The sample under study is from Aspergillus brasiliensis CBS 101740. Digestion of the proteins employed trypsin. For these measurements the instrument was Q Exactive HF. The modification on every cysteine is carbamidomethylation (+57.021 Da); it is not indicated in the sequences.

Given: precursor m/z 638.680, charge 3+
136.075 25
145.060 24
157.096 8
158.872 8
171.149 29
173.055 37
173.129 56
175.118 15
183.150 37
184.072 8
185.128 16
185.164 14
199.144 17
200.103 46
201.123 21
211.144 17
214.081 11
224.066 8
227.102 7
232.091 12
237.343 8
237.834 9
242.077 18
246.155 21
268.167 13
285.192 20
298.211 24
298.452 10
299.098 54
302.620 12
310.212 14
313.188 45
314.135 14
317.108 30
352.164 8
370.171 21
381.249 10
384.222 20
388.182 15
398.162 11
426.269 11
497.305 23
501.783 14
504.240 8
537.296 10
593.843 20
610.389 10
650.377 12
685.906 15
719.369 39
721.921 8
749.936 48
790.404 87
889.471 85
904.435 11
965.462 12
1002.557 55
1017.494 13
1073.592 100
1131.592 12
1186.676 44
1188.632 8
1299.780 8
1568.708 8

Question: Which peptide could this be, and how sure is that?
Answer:
* DGSGVGAALIALVASKEEAR, 0.99

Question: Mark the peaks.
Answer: 175.118: y1; 246.155: y2; 504.240: y4; 719.369: y6; 790.404: y7; 889.471: y8; 1002.557: y9; 501.783: y9 2+; 1073.592: y10; 537.296: y10 2+; 1186.676: y11; 593.843: y11 2+; 1299.780: y12; 650.377: y12 2+; 685.906: y13 2+; 749.936: y15 2+; 173.055: b2; 317.108: b4; 242.077: b3-H2O; 299.098: b4-H2O; 398.162: b5-H2O; 145.060: a2; 232.091: a3; 157.096: GV internal; 185.128: AL internal; 200.103: GAA internal; 298.211: ALI internal; 313.188: GAAL internal

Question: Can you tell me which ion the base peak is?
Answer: m/z 1073.592, ion y10, the last 10 residues (ALVASKEEAR), charge 1+.

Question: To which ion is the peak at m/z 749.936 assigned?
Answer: The peak at m/z 749.936 belongs to y15 2+, i.e. the last 15 residues (GAALIALVASKEEAR), charge 2+.